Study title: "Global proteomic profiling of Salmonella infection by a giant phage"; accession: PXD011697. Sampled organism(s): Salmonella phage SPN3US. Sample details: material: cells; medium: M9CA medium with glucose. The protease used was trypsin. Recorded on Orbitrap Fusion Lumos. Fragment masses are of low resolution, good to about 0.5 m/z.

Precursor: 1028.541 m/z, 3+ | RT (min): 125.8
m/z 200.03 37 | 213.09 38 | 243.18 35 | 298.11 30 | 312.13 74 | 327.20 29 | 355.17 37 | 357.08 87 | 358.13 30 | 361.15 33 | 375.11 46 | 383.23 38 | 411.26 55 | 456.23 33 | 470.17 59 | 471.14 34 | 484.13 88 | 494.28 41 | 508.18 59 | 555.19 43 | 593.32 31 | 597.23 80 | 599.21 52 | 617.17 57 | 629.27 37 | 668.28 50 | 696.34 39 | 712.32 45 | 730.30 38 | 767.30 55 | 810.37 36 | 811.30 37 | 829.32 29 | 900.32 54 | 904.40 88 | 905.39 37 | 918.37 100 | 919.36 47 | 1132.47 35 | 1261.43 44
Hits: {"DTGTIEIVAPLSGEIVNIEDVPDVVFAE[+14.0157]K": 0.20, "DTGTIEIVAPLSGEIVNIED[+14.0157]VPDVVFAEK": 0.05}
The fragments leave the site open.
Identified fragments under the best match: 357.08 [b4-H2O], 358.13 [b4-H2O M+1], 361.15 [y3], 375.11 [b4], 411.26 [y7(2+)], 470.17 [b5-H2O], 508.18 [y4], 599.21 [b6-H2O or b12(2+)], 617.17 [b6], 730.30 [b7], 811.30 [b8-H2O], 829.32 [b8], 900.32 [b9], 918.37 [y8], 919.36 [y8 M+1], 1132.47 [y10], 1261.43 [y11]